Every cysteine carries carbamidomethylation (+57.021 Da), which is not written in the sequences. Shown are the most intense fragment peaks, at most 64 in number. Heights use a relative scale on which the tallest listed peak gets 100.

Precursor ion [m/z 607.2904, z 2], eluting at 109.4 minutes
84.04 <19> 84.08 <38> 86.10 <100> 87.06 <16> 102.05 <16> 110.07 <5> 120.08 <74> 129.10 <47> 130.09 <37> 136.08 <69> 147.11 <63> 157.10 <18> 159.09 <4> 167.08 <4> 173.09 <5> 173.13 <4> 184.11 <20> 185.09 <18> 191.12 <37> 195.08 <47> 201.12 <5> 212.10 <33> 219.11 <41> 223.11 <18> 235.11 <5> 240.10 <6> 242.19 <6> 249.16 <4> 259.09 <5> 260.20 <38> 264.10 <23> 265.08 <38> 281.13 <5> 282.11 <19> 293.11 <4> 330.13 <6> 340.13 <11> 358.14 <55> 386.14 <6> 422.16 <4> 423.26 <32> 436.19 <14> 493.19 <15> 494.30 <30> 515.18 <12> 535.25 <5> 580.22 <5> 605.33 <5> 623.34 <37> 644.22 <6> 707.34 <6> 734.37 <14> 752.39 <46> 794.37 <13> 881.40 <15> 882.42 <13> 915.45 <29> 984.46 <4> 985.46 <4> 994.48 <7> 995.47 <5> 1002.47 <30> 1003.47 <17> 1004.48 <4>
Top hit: NPSYEEAYLK
Reliability: 99%
Modifications: none
Theoretical neutral mass: 1212.5663 Da
Measured neutral mass: 1212.566 Da
What each peak is: 84.04 [immonium E-H2O]; 84.08 [immonium K-NH3]; 86.10 [immonium L/I]; 87.06 [a1]; 102.05 [immonium E]; 129.10 [y1-H2O]; 130.09 [y1-NH3]; 136.08 [immonium Y]; 147.11 [y1]; 157.10 [internal PS-CO]; 167.08 [internal PS-H2O]; 184.11 [a2]; 185.09 [internal PS]; 195.08 [b2-NH3]; 212.10 [b2]; 235.11 [internal AY]; 242.19 [y2-H2O]; 259.09 [internal EE]; 260.20 [y2]; 281.13 [b3-H2O]; 282.11 [b3-NH3]; 293.11 [internal YE]; 330.13 [internal EEA]; 422.16 [internal YEE]; 423.26 [y3]; 493.19 [internal YEEA]; 494.30 [y4]; 605.33 [y5-H2O]; 623.34 [y5]; 734.37 [y6-H2O]; 752.39 [y6]; 915.45 [y7]; 984.46 [y8-H2O]; 985.46 [y8-NH3]; 1002.47 [y8]

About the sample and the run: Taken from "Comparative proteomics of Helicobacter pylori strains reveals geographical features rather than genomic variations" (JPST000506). Sample details: organism: Helicobacter pylori. Protein cleavage by trypsin.